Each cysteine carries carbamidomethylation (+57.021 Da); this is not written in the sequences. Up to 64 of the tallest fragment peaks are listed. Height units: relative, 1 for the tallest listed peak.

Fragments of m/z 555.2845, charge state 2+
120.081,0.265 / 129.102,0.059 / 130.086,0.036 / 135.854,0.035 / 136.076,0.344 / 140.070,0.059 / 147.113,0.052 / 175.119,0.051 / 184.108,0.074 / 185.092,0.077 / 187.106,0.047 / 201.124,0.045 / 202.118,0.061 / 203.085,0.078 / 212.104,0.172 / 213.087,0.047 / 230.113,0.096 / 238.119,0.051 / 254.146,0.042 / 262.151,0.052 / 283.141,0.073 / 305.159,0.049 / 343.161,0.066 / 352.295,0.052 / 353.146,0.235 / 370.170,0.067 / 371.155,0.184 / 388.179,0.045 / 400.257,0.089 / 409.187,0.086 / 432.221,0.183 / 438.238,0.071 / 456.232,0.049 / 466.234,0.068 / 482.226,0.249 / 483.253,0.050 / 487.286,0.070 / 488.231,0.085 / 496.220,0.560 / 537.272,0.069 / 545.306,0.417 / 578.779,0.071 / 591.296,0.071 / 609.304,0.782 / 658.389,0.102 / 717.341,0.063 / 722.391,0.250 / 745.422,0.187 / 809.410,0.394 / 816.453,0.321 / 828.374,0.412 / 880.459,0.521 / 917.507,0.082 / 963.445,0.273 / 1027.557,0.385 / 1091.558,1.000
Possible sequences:
- QTASILSM[+15.9949]SR | confident, 99%
Modified residues: oxidation on M8
Molecular formula: C44H80N14O17S
Mass error: -0.2 ppm
Share of listed intensity explained: 52%
Cleavages seen: 8 of 9
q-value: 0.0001
Residues the ladder does not order: Q1-T2
Explained peaks: 175.119 is y1, 262.151 is y2, 409.187 is y3, 496.220 is y4, 609.304 is y5, 305.159 is y5^2+, 722.391 is y6, 809.410 is y7, 880.459 is y8, 230.113 is b2, 388.179 is b4, 545.306 is y5-CH4SO, 591.296 is y5-H2O, 658.389 is y6-CH4SO, 745.422 is y7-CH4SO, 816.453 is y8-CH4SO, 432.221 is y8-NH3^2+, 917.507 is y9-CH4SO, 212.104 is b2-H2O, 213.087 is b2-NH3, 283.141 is b3-H2O, 370.170 is b4-H2O, 371.155 is b4-NH3, 483.253 is b5-H2O, 202.118 is a2, 201.124 is internal-SI

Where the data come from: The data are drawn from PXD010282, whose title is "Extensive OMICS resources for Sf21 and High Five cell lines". The study covers Spodoptera frugiperda and Trichoplusia ni. The sample: strain: High Five; material: cells; extract: tryptic peptides, high pH reversed-phase prefractionated; method: MaxQuant Andromeda peak list, HCD FTMS. Cleavage enzyme: trypsin. These are deconvoluted peaks, so an ion of higher charge, the precursor included, can appear at its 1+ m/z.